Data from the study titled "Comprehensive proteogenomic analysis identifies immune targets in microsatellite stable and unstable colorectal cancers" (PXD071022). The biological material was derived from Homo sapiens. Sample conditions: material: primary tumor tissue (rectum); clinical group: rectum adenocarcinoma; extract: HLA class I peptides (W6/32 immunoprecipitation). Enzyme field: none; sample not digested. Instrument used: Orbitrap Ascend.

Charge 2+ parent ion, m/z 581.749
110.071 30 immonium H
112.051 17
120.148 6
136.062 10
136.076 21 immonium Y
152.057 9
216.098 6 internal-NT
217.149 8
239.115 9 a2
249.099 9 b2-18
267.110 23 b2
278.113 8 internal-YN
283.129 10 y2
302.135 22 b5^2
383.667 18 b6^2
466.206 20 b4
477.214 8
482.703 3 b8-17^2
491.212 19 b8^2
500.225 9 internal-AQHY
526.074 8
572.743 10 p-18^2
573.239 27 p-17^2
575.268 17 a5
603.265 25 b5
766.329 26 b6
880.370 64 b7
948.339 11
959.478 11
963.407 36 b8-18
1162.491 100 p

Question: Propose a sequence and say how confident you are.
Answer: HEAQHYNTY
Chance of being right: 99%